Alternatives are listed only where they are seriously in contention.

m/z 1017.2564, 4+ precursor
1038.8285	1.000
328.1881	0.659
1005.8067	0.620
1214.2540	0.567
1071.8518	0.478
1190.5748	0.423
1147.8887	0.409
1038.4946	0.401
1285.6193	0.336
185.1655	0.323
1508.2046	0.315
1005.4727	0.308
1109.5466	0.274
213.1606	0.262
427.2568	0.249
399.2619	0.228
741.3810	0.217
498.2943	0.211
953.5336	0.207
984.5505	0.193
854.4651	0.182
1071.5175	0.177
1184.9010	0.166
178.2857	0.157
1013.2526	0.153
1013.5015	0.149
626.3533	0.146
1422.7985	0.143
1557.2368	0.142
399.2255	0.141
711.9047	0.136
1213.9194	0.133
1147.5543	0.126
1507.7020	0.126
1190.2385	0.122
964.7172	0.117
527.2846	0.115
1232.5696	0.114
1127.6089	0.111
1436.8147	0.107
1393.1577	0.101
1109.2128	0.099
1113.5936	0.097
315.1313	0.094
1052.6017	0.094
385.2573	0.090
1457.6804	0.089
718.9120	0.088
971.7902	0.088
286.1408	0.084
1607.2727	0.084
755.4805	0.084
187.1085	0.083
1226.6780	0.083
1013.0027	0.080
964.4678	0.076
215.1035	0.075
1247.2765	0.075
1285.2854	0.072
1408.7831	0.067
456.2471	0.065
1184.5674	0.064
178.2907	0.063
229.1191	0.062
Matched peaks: no assignments
Top hit: unidentified
Neutral mass: 4064.996 Da

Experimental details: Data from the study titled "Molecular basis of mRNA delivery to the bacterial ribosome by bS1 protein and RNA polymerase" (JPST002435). The sample was prepared from Escherichia coli. Protease: trypsin. Which instrument and fragmentation? Orbitrap Fusion Lumos and HCD.